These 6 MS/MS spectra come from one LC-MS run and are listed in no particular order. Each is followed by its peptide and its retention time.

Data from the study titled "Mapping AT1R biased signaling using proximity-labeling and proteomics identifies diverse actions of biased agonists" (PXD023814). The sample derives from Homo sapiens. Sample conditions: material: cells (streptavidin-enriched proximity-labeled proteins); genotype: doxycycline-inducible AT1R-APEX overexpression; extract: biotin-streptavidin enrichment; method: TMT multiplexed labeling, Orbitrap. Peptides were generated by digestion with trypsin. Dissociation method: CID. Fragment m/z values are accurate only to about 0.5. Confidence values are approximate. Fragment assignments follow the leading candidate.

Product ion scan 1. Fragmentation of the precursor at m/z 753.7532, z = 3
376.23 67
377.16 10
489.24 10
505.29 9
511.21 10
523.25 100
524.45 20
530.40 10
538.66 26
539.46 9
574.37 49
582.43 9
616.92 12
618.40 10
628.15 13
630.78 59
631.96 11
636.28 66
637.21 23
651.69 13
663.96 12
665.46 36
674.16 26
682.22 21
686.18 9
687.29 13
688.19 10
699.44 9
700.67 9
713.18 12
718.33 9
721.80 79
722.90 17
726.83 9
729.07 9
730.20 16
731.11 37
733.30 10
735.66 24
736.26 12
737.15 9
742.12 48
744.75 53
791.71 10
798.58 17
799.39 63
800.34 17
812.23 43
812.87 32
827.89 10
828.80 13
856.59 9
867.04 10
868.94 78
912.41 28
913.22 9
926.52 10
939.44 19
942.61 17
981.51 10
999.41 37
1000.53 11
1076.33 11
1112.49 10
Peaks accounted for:
ion	m/z
y1	376.23
y2	523.25
y3	636.28
y4	799.39
y5	912.41
y6	999.41
y7	1112.49
b5	939.44
b6	1076.33
b6^2	538.66
b7^2	574.37
b8^2	630.78
b9^2	674.16
b10^2	731.11
b11^2	812.23
b12^2	868.94
b13^2	942.61
y2-18	505.29
y6-18	981.51
b9-18^2	665.46
b10-18^2	721.80
y1+i	377.16
y3+i	637.21
y4+i	800.34
y5+i	913.22
y6+i	1000.53
Ranked matches:
  (tmt)-C(cam)IYC(cam)IHALSLYLFK(tmt): 99%
RT (min): 59.9

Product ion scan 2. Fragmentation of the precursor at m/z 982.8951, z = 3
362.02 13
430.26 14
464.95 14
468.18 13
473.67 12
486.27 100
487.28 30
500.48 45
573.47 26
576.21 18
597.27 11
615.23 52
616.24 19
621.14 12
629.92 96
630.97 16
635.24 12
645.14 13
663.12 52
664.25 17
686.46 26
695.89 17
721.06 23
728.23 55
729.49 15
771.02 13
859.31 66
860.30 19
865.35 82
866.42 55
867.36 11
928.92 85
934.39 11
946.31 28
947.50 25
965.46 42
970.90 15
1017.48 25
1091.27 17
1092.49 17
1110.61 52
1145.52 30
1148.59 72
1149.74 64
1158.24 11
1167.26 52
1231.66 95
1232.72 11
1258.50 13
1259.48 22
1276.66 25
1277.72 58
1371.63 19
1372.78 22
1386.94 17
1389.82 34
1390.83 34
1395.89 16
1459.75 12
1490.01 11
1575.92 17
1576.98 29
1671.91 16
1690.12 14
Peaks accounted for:
ion	m/z
y4	486.27
y5	615.23
y6	728.23
y7	865.35
y10	1148.59
y11	1276.66
y12	1389.82
y12^2	695.89
y14	1575.92
y17^2	965.46
b3	576.21
b4	663.12
b6	859.31
b6^2	430.26
b7	946.31
b8	1017.48
b9	1145.52
b10	1258.50
b10^2	629.92
b11	1371.63
b16^2	928.92
b19^2	1110.61
b21^2	1231.66
b24^2	1386.94
y4-18	468.18
y5-18	597.27
y15-17	1671.91
b4-18	645.14
b12-18^2	721.06
a4	635.24
y12-18^2 or b11^2	686.46
y4+i	487.28
y5+i	616.24
b4+i	664.25
b6+i	860.30
y7+i	866.42
y10+i	1149.74
y12+i	1390.83
Ranked matches:
  (tmt)-VSC(cam)SPVSAQLLSVLQGLLHLEPTLR: 99%
RT (min): 102.5

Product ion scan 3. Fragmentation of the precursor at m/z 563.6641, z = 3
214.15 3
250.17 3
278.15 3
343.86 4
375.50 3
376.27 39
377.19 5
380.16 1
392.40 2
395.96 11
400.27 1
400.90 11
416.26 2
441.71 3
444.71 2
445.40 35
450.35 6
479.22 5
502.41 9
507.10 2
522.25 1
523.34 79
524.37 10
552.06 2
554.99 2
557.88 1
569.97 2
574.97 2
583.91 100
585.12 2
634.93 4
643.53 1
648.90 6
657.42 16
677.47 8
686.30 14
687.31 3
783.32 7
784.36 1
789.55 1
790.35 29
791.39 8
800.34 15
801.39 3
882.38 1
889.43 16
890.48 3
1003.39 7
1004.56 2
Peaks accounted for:
ion	m/z
y1	376.27
y2	523.34
y3	686.30
y3^2	343.86
y4	800.34
y4^2	400.90
y5^2	450.35
b2	416.26
b5	677.47
b6	790.35
b6^2	395.96
b7	889.43
b7^2	445.40
b8	1003.39
b8^2	502.41
b9^2	583.91
b10^2	657.42
y4-17	783.32
y1+i	377.19
y2+i	524.37
y3+i	687.31
y4-17+i	784.36
b6+i	791.39
y4+i	801.39
b7+i	890.48
b8+i	1004.56
Ranked matches:
  (tmt)-SVFGGLVNYFK(tmt): 99%
RT (min): 52.8

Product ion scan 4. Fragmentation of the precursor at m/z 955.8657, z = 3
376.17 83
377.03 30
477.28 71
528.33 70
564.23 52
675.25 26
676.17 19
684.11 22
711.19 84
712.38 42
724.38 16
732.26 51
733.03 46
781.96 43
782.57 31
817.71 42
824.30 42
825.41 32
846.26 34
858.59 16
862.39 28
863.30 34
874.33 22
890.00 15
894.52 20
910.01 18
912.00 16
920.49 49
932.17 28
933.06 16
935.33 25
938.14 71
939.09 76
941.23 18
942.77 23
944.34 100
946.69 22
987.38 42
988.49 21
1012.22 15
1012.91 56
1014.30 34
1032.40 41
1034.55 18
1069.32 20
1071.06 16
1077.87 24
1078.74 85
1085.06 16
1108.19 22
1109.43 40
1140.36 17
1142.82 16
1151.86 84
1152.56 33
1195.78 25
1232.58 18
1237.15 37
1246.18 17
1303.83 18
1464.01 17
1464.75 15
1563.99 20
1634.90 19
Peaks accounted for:
ion	m/z
y1	376.17
y2	477.28
y3	564.23
y4	711.19
y5	824.30
y6	987.38
y9	1232.58
y10	1303.83
y19^2	1140.36
b6	894.52
b11^2	732.26
b12^2	781.96
b13^2	817.71
b14^2	846.26
b18^2	1077.87
b19^2	1151.86
y4+i	712.38
y6+i	988.49
Ranked matches:
  (tmt)-FPLGSYTIQNIVAGSTYLFSTK(tmt): 99%
RT (min): 86.8

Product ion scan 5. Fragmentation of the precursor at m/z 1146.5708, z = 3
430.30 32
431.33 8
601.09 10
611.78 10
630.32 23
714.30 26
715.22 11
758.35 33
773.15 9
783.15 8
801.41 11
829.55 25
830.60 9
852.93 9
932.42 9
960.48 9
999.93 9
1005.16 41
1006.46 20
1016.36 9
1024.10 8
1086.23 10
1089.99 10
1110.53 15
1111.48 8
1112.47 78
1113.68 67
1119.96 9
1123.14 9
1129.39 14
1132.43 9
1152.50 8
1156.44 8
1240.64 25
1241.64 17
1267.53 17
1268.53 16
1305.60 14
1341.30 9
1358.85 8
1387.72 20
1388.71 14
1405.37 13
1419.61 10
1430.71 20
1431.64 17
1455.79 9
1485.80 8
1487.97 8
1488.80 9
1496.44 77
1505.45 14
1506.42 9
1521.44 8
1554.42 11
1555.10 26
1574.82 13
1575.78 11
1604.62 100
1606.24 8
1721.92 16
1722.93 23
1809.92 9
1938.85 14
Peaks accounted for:
ion	m/z
y4	430.30
y6	630.32
y7	758.35
y8	829.55
y10	1112.47
y11	1240.64
y12	1387.72
y16^2	932.42
y19^2	1086.23
y25^2	1419.61
b3	601.09
b4	714.30
b5	801.41
b8	1152.50
b9	1267.53
b10	1430.71
b12	1574.82
b13	1721.92
b20^2	1305.60
b25^2	1554.42
b15-18^2	960.48
y4+i	431.33
b4+i	715.22
y8+i	830.60
y11+i	1241.64
b9+i	1268.53
y12+i	1388.71
b10+i	1431.64
b12+i	1575.78
Ranked matches:
  (tmt)-GQWLSGFFDYGSFSEIM(ox)QPWAQTVVVGR: 99%
RT (min): 78.0

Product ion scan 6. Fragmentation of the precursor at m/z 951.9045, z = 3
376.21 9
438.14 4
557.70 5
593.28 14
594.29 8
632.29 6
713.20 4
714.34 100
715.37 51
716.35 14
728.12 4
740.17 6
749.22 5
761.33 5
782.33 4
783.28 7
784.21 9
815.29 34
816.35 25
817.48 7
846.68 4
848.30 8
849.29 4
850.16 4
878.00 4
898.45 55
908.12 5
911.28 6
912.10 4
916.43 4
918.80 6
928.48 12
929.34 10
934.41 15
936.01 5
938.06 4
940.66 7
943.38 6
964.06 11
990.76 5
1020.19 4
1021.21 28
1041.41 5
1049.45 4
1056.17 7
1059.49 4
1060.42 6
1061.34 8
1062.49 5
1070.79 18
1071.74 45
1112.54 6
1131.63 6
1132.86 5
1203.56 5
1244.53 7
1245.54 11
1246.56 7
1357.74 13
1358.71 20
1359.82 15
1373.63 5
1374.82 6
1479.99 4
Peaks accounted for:
ion	m/z
y1	376.21
y4	714.34
y5	815.29
y6	928.48
y7	1059.49
b3	593.28
b5	761.33
b10	1244.53
b11	1357.74
b13^2	784.21
b15^2	898.45
b17^2	1020.19
b18^2	1070.79
y4+i	715.37
Ranked matches:
  (tmt)-YSLPASPSVILPIQVMLTPLQK(tmt): 99%
RT (min): 89.6